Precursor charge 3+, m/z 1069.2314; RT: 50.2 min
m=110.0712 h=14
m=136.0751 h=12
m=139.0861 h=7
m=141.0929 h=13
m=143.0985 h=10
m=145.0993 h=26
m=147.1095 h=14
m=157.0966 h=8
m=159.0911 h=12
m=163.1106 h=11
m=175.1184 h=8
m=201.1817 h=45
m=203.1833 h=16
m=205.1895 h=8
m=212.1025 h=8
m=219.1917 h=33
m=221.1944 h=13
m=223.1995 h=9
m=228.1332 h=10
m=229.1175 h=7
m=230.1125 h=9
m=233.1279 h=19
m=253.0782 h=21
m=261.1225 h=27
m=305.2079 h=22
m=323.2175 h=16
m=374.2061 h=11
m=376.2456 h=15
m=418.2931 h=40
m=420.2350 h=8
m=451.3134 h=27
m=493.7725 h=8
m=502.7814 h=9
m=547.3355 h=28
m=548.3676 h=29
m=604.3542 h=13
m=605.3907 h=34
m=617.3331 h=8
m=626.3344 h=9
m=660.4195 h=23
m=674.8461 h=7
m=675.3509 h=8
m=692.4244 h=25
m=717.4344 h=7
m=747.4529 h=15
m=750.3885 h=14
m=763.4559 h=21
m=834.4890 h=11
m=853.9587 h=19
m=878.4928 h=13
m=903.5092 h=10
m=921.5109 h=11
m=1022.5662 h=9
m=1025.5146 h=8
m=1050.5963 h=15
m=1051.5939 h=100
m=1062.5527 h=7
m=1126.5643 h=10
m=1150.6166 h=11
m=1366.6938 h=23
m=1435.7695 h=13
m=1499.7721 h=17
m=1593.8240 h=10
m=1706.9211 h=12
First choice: [iTRAQ8plex]-IELSSSTQTDINLPYLTM[Oxidation]DASGPK[iTRAQ8plex]
Posterior probability: 99%
Chemical formula: C125[13C]14H229N33[15N]2O48S; Intensity explained: 41%; Bond coverage: 19 of 23; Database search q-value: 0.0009; Measured neutral mass: 3204.672 Da; Order not fixed by the main ion series: T9-D10, I11-N12, P14-L16
Ions assigned:
- 136.08: imm. Y
- 374.21: internal-LPY
- 418.29: b1
- 451.31: y1
- 547.34: b2
- 548.37: y2
- 605.39: y3
- 660.42: b3
- 692.42: y4
- 747.45: b4
- 750.39: y11(2+)
- 763.46: y5
- 834.49: b5
- 878.49: y6
- 903.51: b6-H2O
- 921.51: b6
- 1022.57: b7
- 1025.51: y7
- 1126.56: y8
- 1150.62: b8
- 1366.69: b10
- 1435.77: y11-CH4SO
- 1499.77: y11
- 1593.82: b12
- 1706.92: b13

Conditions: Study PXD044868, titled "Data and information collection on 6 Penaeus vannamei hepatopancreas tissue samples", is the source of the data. The sample originates from Penaeus vannamei. The sample: material: hepatopancreas; treatment: white spot syndrome virus infection; time: 12 h post infection. Digest: trypsin. Instrument used: Q Exactive HF.